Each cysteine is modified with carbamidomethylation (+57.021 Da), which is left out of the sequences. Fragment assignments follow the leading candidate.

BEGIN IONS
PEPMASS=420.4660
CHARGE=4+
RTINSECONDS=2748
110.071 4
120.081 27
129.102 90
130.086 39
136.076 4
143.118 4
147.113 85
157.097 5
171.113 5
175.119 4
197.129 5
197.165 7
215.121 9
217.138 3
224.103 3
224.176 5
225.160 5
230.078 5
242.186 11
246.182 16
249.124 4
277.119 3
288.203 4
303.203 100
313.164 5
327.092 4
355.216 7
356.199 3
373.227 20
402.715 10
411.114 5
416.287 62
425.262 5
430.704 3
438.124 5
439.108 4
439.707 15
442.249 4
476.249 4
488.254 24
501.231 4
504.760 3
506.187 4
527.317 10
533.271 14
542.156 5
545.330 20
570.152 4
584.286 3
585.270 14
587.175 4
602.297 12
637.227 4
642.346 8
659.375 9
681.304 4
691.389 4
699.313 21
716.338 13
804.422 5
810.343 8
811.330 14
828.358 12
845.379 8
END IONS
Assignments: 175.119 (y1 +R), 288.203 (y2 +L), 425.262 (y3 +H), 804.422 (y7), 402.715 (y7^2), 476.249 (y8^2 +F), 504.760 (y9^2 +G), 533.271 (y10^2 +G), 501.231 (b6), 110.071 (immonium H), 120.081 (immonium F)
Top candidate: TASPGSIGGFGANHHLR
ID confidence: fairly confident
Chemical formula: C72H111N25O22 | Monoisotopic mass: 1677.8336 Da | Share of listed intensity explained: 10% | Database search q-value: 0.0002 | Neutral mass: 1677.835 Da | Specificity: one end was not made by the enzyme

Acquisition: Digestion enzyme: trypsin. Mass spectrometer: Orbitrap Exploris 480. Fragmentation method: HCD.